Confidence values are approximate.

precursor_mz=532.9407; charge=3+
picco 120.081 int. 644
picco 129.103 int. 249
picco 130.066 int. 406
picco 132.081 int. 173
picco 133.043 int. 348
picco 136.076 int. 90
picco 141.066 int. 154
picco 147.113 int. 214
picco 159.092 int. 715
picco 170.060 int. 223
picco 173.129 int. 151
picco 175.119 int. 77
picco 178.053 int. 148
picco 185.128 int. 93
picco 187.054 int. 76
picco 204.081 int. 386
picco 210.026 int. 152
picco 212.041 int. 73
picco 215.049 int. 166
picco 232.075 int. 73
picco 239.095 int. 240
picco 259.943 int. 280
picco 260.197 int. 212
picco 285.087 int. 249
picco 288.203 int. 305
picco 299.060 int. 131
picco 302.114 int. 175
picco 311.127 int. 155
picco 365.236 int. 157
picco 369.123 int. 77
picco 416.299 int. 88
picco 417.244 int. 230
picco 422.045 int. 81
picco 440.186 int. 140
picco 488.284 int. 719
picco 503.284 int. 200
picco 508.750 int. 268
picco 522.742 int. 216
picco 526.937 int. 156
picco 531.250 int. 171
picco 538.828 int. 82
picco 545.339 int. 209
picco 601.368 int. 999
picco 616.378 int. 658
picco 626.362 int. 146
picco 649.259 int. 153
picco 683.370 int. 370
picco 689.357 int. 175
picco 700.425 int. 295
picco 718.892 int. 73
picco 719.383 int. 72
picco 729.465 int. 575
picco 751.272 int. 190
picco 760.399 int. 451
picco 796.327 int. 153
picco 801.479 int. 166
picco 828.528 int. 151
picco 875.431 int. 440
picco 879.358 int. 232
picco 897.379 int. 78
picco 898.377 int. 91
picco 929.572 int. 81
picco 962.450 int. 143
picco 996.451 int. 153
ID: C[+57.0215]ADSSFTVLAELRK
Estimated probability: 0.98
Elemental formula: C68H113N19O23S
Bond coverage: 10 of 13
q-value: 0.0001
From protein: Mucin-5B (MUC5B, Q9HC84)
Location: 455-468
Organism: Homo sapiens
Order not shown by the fragments: D3-S5, L12-R13
Assignments:
picco 120.081 int. 644 "immonium F"
picco 129.103 int. 249 "y1-H2O"
picco 130.066 int. 406 "unknown"
picco 132.081 int. 173 "unknown"
picco 133.043 int. 348 "a1"
picco 136.076 int. 90 "unknown"
picco 141.066 int. 154 "unknown"
picco 147.113 int. 214 "y1"
picco 159.092 int. 715 "unknown"
picco 170.060 int. 223 "unknown"
picco 173.129 int. 151 "unknown"
picco 175.119 int. 77 "unknown"
picco 178.053 int. 148 "unknown"
picco 185.128 int. 93 "unknown"
picco 187.054 int. 76 "unknown"
picco 204.081 int. 386 "a2"
picco 210.026 int. 152 "unknown"
picco 212.041 int. 73 "unknown"
picco 215.049 int. 166 "unknown"
picco 232.075 int. 73 "b2"
picco 239.095 int. 240 "unknown"
picco 259.943 int. 280 "unknown"
picco 260.197 int. 212 "unknown"
picco 285.087 int. 249 "unknown"
picco 288.203 int. 305 "unknown"
picco 299.060 int. 131 "unknown"
picco 302.114 int. 175 "unknown"
picco 311.127 int. 155 "unknown"
picco 365.236 int. 157 "y6++"
picco 369.123 int. 77 "unknown"
picco 416.299 int. 88 "y3"
picco 417.244 int. 230 "unknown"
picco 422.045 int. 81 "unknown"
picco 440.186 int. 140 "unknown"
picco 488.284 int. 719 "unknown"
picco 503.284 int. 200 "unknown"
picco 508.750 int. 268 "unknown"
picco 522.742 int. 216 "unknown"
picco 526.937 int. 156 "precursor-H2O+++"
picco 531.250 int. 171 "unknown"
picco 538.828 int. 82 "y9++"
picco 545.339 int. 209 "y4"
picco 601.368 int. 999 "unknown"
picco 616.378 int. 658 "y5"
picco 626.362 int. 146 "unknown"
picco 649.259 int. 153 "unknown"
picco 683.370 int. 370 "y12++"
picco 689.357 int. 175 "unknown"
picco 700.425 int. 295 "unknown"
picco 718.892 int. 73 "y13++"
picco 719.383 int. 72 "unknown"
picco 729.465 int. 575 "y6"
picco 751.272 int. 190 "b7-H2O"
picco 760.399 int. 451 "unknown"
picco 796.327 int. 153 "unknown"
picco 801.479 int. 166 "unknown"
picco 828.528 int. 151 "y7"
picco 875.431 int. 440 "unknown"
picco 879.358 int. 232 "unknown"
picco 897.379 int. 78 "unknown"
picco 898.377 int. 91 "unknown"
picco 929.572 int. 81 "y8"
picco 962.450 int. 143 "unknown"
picco 996.451 int. 153 "unknown"

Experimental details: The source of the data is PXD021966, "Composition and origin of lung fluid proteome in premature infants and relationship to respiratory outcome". Sample source (organism): Homo sapiens. Global proteomics of tracheal aspirate and plasma from intubated extremely premature infants with lung injury, to find the composition and origin of lung fluid proteins and candidate biomarkers of later respiratory outcome. This deposit contains tracheal aspirate and plasma runs from different infants. Experimental condition: material: tracheal aspirate; clinical group: intubated premature infant with lung injury. The protein sample was treated with trypsin for digestion. These are HCD spectra acquired on Q Exactive.